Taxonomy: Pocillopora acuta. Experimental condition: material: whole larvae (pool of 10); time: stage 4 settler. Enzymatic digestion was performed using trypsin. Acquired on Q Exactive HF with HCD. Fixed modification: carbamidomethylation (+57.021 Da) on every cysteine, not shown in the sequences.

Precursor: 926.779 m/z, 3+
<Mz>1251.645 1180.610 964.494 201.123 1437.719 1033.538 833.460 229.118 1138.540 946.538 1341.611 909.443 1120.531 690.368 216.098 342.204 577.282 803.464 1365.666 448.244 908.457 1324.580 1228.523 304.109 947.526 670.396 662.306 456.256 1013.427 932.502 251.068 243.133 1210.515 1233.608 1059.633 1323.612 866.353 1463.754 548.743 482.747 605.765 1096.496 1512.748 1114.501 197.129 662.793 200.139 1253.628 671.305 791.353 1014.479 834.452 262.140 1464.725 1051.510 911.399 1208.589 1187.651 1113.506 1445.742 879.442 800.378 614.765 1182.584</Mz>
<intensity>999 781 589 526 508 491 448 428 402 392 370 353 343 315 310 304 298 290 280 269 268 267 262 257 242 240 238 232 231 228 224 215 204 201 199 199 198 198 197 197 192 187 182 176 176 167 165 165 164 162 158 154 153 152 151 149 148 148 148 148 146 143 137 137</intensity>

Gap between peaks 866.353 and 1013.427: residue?
Peak-to-peak difference 147.074; matches phenylalanine (F), residue mass 147.068.

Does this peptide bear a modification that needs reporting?
Negative.

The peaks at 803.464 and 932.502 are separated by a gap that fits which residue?
The separation is 129.038, consistent with glutamate (E) at residue mass 129.043.

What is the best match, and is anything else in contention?
QLHDAGEDFTNLWAFTELLESVDK
Certainty: 99%

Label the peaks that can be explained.
int TN: 216.098
int EL: 243.133
y2: 262.140
y4: 448.244
b10-18^2: 548.743
y5: 577.282
b11-18^2: 605.765
b11^2: 614.765
b12-18^2: 662.306
b12-17^2: 662.793
b12^2: 671.305
y6: 690.368
b14-17^2: 791.353
y7: 803.464
b8: 866.353
y8: 932.502
b9: 1013.427
y9: 1033.538
b10: 1114.501
y10: 1180.610
b11-18: 1210.515
b11: 1228.523
y11: 1251.645
b12-18: 1323.612
b12-17: 1324.580
b12: 1341.611
y12: 1437.719

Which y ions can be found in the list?
y2, y4, y5, y6, y7, y8, y9, y10, y11 and y12.

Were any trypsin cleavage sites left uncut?
No, none.